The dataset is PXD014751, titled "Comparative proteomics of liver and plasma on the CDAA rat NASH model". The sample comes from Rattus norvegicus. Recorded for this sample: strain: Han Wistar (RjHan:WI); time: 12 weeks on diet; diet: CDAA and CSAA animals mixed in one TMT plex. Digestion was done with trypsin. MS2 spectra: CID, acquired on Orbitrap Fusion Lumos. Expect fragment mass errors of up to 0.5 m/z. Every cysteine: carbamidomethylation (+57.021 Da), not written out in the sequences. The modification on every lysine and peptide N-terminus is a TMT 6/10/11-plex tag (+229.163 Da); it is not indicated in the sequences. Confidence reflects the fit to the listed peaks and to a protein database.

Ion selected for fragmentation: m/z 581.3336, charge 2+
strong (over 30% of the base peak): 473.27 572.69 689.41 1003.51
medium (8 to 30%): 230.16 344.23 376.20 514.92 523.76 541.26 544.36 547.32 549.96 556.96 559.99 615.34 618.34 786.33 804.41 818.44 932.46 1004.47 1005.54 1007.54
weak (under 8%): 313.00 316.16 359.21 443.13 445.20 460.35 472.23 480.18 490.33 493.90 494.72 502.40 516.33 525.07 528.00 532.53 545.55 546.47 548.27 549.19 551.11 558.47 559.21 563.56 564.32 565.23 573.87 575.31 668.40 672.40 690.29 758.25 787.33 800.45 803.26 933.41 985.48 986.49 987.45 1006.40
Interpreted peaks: {"y1 +K": 376.20, "y2 +N": 490.33, "y3 +G": 547.32, "y4 +A": 618.34, "y5 +A": 689.41, "y6 +E": 818.44, "b1 +N": 344.23, "b2 +E": 473.27, "b3 +A": 544.36, "b4 +A": 615.34, "b6 +GN": 786.33, "y1-NH3": 359.21, "y6-H2O": 800.45, "a1": 316.16, "a2": 445.20, "a3": 516.33, "precursor-H2O^2": 572.69, "b3 M+1": 545.55, "y3 M+1": 548.27, "y5 M+1": 690.29, "b6 M+1": 787.33}
Putative peptide: NEAAGNK - firm, 99%
Mass error: -2.5 ppm; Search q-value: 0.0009; Termini: one end was not made by the enzyme; Order not fixed by the main ion series: none